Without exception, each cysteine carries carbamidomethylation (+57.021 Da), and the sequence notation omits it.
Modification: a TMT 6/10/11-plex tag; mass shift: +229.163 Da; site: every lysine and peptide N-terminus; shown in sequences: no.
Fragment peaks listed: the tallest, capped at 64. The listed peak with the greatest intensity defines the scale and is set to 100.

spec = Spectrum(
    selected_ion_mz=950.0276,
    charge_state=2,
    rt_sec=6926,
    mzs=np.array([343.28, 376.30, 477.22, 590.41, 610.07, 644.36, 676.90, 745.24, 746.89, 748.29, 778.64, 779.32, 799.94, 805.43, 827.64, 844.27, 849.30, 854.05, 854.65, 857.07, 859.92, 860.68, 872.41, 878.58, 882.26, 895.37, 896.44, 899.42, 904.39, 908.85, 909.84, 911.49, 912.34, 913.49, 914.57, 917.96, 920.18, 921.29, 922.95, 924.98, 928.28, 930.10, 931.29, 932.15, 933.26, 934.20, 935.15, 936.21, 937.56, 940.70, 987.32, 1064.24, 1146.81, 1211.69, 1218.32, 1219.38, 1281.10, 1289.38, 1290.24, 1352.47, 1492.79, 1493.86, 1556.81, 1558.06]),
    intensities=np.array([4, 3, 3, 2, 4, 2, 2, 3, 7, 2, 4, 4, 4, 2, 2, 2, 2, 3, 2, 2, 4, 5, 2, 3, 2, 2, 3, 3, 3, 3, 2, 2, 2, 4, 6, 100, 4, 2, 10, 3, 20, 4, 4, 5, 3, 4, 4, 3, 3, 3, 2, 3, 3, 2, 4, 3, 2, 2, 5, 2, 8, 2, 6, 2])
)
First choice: LPM[Oxidation]TFQSCVITK
Certainty: 0.90
Molecular formula: C79[13C]8H145N17[15N]2O23S2
Theoretical neutral mass: 1898.0411 Da
Mass error: -0.3 ppm
Share of listed intensity explained: 7%
Bonds covered: 5 of 11
Taxon: Homo sapiens
Measured neutral mass: 1898.041 Da
Fragment ions:
376.30  y1
477.22  y2
590.41  y3
1211.69  y8
1556.81  y11
343.28  b1

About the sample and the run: The sample derives from Homo sapiens. Sample conditions: run type: fraction series; material: hiPSC-derived pancreatic endocrine cells and adult pancreatic islets (mixed in TMT pool); extract: basic pH reversed-phase peptide fraction. The proteins underwent trypsin digestion. The instrument was Orbitrap Fusion, and the fragmentation method was CID. The fragment scans are low resolution (about ±0.5 m/z).